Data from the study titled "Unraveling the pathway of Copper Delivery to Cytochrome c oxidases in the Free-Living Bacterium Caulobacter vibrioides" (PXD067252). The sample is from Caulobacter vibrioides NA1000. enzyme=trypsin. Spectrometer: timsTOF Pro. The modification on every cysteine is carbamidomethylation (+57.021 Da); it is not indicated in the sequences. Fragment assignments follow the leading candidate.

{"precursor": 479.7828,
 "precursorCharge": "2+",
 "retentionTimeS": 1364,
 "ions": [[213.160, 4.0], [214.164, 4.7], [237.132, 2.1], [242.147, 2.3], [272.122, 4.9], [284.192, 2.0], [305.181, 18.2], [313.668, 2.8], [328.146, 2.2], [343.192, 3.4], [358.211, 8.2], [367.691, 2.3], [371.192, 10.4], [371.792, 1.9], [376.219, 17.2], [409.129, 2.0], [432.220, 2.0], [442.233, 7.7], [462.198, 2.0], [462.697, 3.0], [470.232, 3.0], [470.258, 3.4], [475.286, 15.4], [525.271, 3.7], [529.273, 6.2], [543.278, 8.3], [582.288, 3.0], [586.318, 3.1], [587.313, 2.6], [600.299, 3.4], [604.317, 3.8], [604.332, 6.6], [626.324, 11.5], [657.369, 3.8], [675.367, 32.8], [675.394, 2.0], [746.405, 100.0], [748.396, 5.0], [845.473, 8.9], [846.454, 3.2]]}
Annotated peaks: y8 746.41, y7 675.37, y3 305.18, y4 376.22, y5 475.29, int(VAAE) 371.19, y9 845.47, y4-H2O 358.21, y6 604.33, int(AAE) 272.12, b2 213.16, y6-H2O 586.32
Call: LVAAEVATGK, probability 0.99
Mass error: +1.6 ppm
Explained intensity: 69%
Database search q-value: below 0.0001
Source protein: Aspartokinase (CCNA_00886, A0A0H3C6R1)
Neutral mass: 957.551 Da
Order not shown by the fragments: T8-K10